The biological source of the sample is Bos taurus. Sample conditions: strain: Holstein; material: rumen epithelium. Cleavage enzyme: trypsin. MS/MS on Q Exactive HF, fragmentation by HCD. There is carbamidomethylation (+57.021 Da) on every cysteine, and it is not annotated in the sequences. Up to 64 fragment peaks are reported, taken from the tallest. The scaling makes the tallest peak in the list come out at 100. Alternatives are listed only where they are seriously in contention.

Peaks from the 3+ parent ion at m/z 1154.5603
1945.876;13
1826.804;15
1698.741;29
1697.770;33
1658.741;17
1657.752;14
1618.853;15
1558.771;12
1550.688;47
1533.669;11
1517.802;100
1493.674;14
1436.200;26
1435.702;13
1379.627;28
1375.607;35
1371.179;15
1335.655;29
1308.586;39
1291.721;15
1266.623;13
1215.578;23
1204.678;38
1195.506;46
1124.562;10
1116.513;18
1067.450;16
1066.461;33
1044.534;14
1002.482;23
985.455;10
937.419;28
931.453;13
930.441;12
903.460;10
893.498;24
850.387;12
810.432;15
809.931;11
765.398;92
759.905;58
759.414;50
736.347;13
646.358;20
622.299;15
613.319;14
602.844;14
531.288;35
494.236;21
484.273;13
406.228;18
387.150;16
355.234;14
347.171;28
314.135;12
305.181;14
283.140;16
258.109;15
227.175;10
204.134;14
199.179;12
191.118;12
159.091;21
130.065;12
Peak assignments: Imm-W (159.091), a2 (191.118), internal-PAN (283.140), internal-PES (314.135), b3 (347.171), b4 (494.236), y5 (531.288), y11²⁺ (602.844), y12²⁺ (646.358), y14²⁺ (759.414), y7 (765.398), y15²⁺ (809.931), y15²⁺ isotope (810.432), y8 (893.498), b8 (930.441), b10 (1116.513), y11 (1204.678), b11 (1215.578), y23²⁺ (1266.623), y12 (1291.721), b12 (1375.607), y14 (1517.802), y15 (1618.853), b15 (1657.752), b16-NH3 (1826.804)
What it could be:
* AFQFVEAHGEVCPANWTPESPTIKPHPTASR, highly likely
Precursor error: -0.9 ppm
Intensity explained: 46%
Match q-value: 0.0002
Source protein: Thioredoxin-dependent peroxide reductase, mitochondrial (PRDX3, P35705)
Position in protein: 219-249
Organism: Bos taurus
Observed mass: 3460.659 Da